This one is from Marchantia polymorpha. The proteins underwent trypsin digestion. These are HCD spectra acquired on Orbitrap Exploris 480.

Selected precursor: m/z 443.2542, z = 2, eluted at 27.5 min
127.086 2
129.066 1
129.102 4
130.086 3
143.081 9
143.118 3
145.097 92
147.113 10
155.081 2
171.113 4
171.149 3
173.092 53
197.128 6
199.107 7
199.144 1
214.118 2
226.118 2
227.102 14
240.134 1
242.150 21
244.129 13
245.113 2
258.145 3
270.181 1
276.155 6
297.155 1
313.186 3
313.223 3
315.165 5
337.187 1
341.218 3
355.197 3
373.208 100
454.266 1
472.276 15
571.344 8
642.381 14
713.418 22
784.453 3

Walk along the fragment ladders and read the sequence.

In neutral form, the 2+ precursor at m/z 443.2542 has a mass of 884.494 Da.

y series, C-terminal end first, starting from the mass of water plus a proton (19.018):
y1 147.113: +128.095 = K
y2 276.155: +129.042 = E
y3 373.208: +97.053 = P
y4 472.276: +99.068 = V
y5 571.344: +99.068 = V
y6 642.381: +71.037 = A
y7 713.418: +71.037 = A
y8 784.453: +71.035 = A
Spacing between the final y ion and MH+: 101.05 = T

b fragments, read from the N-terminus, starting with one proton (1.007):
b2 173.092: +172.085 = a gap that could be A + T
b3 244.129: +71.037 = A
b4 315.165: +71.036 = A

Calculated mass 884.497 Da; matched peptide TAAAVVPEK.

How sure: 99%
Fragment assignments:
m/z 129.102: y1-H2O
m/z 130.086: y1-NH3
m/z 143.081: internal AA
m/z 143.118: internal AV-CO
m/z 145.097: a2
m/z 147.113: y1
m/z 155.081: b2-H2O
m/z 171.113: internal AV
m/z 171.149: internal VV-CO
m/z 173.092: b2
m/z 197.128: internal VP
m/z 199.107: internal PE-CO
m/z 199.144: internal VV
m/z 214.118: internal AAA
m/z 226.118: b3-H2O
m/z 227.102: internal PE
m/z 242.150: internal AAV
m/z 244.129: b3
m/z 258.145: y2-H2O
m/z 270.181: internal AVV
m/z 276.155: y2
m/z 297.155: b4-H2O
m/z 313.186: internal AAAV
m/z 315.165: b4
m/z 341.218: internal AAVV
m/z 355.197: y3-H2O
m/z 373.208: y3
m/z 454.266: y4-H2O
m/z 472.276: y4
m/z 571.344: y5
m/z 642.381: y6
m/z 713.418: y7
m/z 784.453: y8